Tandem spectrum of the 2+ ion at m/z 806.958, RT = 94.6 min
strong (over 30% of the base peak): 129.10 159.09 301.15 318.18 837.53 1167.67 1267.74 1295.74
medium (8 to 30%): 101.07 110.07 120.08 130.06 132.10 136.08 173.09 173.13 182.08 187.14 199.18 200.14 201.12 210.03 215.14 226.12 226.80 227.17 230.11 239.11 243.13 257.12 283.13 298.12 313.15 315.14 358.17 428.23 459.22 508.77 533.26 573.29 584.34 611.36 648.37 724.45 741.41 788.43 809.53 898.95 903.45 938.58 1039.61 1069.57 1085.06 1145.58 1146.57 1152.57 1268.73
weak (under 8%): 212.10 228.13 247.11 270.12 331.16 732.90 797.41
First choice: LINNRLITTQQWL
Confidence: 99%
PTMs: none
Monoisotopic mass: 1611.9097 Da
Bond coverage: 9 of 12
Observed mass: 1611.901 Da
Order not shown by the fragments: N3-R5
Fragment assignments: 101.07 -> imm Q; 132.10 -> y1; 159.09 -> imm W; 187.14 -> int IT-CO; 199.18 -> a2; 200.14 -> int IN-CO; 212.10 -> int TQ-H2O; 215.14 -> int IT; 227.17 -> b2; 228.13 -> int IN; 230.11 -> int TQ; 257.12 -> int QQ; 313.15 -> int TTQ-H2O; 315.14 -> int QW; 318.18 -> y2; 331.16 -> int TTQ; 358.17 -> int TQQ; 428.23 -> y3-H2O; 459.22 -> int TTQQ; 584.34 -> b10^2; 611.36 -> b5; 648.37 -> b11^2; 724.45 -> b6; 732.90 -> b12-NH3^2; 741.41 -> b12^2; 809.53 -> a7; 837.53 -> b7; 938.58 -> b8; 1039.61 -> b9; 1167.67 -> b10; 1267.74 -> a11; 1295.74 -> b11

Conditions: Biological source: Homo sapiens. Sample details: material: prefrontal cortex, sarkosyl-insoluble filament extract; clinical group: FTLD-TDP type C; extract: sarkosyl-insoluble, chymotrypsin digest; fraction: 5. Enzyme: chymotrypsin. Spectra were acquired by HCD fragmentation; the instrument was Q Exactive Plus.